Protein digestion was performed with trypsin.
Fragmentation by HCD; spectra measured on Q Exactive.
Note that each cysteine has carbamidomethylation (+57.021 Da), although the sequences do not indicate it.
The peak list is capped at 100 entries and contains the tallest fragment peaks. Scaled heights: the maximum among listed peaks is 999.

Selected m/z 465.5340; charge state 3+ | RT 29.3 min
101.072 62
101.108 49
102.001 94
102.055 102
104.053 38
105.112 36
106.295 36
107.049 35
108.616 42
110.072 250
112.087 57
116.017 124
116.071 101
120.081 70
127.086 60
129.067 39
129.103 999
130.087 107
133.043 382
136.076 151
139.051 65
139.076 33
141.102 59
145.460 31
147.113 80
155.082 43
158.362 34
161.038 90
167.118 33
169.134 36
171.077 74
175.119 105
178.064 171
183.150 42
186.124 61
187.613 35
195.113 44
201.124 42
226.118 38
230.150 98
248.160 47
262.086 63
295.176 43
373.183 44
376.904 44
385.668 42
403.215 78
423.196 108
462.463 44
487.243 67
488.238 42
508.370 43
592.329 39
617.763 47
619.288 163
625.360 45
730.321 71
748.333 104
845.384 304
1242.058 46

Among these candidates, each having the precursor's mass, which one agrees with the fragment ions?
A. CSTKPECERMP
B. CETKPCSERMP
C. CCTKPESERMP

C; CCTKPESERMP.

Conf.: 99%
Annotation: 116.071 y1 +P, 403.215 y3 +RM, 619.288 y5 +SE, 748.333 y6 +E, 845.384 y7 +P, 423.196 y7++, 487.243 y8++ +K, 730.321 y6-H2O, 133.043 a1, 373.183 int SER, 101.108 imm(K), 102.055 imm(E), 104.053 imm(M), 112.087 imm(R-NH3)